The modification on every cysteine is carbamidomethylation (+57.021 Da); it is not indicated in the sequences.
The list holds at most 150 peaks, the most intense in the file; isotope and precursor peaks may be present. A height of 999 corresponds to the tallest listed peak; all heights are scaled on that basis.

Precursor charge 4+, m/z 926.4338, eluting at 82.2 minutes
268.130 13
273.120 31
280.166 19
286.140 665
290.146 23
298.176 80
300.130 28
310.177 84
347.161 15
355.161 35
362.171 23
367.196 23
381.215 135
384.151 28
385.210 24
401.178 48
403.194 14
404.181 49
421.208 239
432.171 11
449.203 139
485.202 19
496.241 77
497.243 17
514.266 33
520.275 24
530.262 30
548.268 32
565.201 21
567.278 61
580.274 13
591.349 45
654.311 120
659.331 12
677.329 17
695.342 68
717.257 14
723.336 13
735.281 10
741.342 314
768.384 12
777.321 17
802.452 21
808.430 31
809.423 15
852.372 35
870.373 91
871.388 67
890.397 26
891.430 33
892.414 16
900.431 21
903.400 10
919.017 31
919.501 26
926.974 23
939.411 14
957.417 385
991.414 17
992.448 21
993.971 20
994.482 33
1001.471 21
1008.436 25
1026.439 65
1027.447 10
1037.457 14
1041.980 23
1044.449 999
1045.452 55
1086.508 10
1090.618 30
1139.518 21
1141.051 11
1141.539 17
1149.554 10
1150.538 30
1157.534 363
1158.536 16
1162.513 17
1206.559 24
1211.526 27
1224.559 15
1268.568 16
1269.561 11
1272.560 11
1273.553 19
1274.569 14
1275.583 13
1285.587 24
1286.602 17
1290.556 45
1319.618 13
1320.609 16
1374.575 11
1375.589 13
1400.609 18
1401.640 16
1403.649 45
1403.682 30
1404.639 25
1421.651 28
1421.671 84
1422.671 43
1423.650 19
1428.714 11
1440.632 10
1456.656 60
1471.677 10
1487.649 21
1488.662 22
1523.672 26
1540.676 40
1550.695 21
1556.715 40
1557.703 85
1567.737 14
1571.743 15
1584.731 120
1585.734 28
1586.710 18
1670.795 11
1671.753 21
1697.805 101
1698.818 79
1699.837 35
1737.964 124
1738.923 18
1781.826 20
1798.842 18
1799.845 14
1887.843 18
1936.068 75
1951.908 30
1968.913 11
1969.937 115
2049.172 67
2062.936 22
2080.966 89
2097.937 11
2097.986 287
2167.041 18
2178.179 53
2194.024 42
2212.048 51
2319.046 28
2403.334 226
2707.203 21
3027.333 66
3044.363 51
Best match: DLGYPLSSYFISSSHNTYLTGNQLSSESSADAYK
ID confidence: 99%
Modifications: none
Calculated mass: 3701.7009 Da
Share of listed intensity explained: 56%
Backbone bonds with an ion: 16 of 33
Taxon: Sordaria macrospora
Observed mass: 3701.706 Da
Residues whose order the peaks leave open: D1-G3, P5-L6, S7-Y18, G21-N22, S26-E27, Y33-K34
Assigned peaks:
| m/z | ion |
|---|---|
| 310.177 | y2+ |
| 381.215 | y3+ |
| 496.241 | y4+ |
| 567.278 | y5+ |
| 654.311 | y6+ |
| 741.342 | y7+ |
| 957.417 | y9+ |
| 1044.449 | y10+ |
| 1157.534 | y11+ |
| 1285.587 | y12+ |
| 1456.656 | y14+ |
| 1557.703 | y15+ |
| 1670.795 | y16+ |
| 3044.363 | y28+ |
| 286.140 | b3+ |
| 449.203 | b4+ |
| 723.336 | y7-H2O+ |
| 362.171 | y7-H2O++ |
| 852.372 | y8-H2O+ |
| 939.411 | y9-H2O+ |
| 1026.439 | y10-H2O+ |
| 1139.518 | y11-H2O+ |
| 1268.568 | y12-NH3+ |
| 1540.676 | y15-NH3+ |
| 3027.333 | y28-NH3+ |
| 268.130 | b3-H2O+ |
| 421.208 | a4+ |
| 273.120 | internal-TGN |
| 280.166 | internal-PLS-H2O |
| 298.176 | internal-PLS |
| 300.130 | internal-GNQ |
| 385.210 | internal-PLSS |
| 401.178 | internal-TGNQ |
| 485.202 | internal-SSYF |
| 548.268 | internal-PLSSY |
| 695.342 | internal-PLSSYF |
| 497.243 | y4+ isotope |
| 1027.447 | y10-H2O+ isotope |
| 1045.452 | y10+ isotope |
| 1158.536 | y11+ isotope |
| 1269.561 | y12-NH3+ isotope |

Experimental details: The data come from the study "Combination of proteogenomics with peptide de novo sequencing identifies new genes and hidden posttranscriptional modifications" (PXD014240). Organism(s): Sordaria macrospora. The sample: strain: R19027 (wild type); genotype: wild type; genome: PRJNA391581; material: mycelium; time: 7 days; medium: BMM liquid medium; method: trypsin digestion, pH 8. Enzymatic digestion was performed using trypsin.